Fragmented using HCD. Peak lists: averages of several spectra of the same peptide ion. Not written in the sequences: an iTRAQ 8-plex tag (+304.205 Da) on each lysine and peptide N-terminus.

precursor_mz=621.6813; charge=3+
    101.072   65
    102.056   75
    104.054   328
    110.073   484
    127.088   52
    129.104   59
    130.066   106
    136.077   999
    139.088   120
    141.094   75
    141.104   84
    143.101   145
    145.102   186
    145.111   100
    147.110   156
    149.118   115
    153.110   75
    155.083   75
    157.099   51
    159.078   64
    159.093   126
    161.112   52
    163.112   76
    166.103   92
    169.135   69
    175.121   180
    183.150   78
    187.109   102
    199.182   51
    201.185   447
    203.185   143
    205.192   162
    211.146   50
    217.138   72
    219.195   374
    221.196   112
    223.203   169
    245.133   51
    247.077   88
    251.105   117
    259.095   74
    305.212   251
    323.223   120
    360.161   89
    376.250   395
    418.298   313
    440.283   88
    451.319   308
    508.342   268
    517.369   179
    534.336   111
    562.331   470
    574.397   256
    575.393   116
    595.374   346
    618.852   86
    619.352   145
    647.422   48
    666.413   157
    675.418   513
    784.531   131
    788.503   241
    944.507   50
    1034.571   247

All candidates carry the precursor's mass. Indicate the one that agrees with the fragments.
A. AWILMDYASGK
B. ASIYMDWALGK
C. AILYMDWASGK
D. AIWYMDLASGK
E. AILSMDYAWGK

Chosen: A (AWILMDYASGK).

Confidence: secure, 99%
Peak assignments: 104.054 [imm M] | 136.077 [imm Y] | 159.078 [AS internal] | 159.093 [imm W] | 217.138 [LM-CO internal] | 245.133 [LM internal] | 247.077 [MD internal] | 305.212 [cleaved tag] | 360.161 [LMD internal] | 376.250 [b1] | 451.319 [y1] | 508.342 [y2] | 534.336 [a2] | 562.331 [b2] | 595.374 [y3] | 647.422 [a3] | 666.413 [y4] | 675.418 [b3] | 788.503 [b4] | 944.507 [y6] | 1034.571 [b6]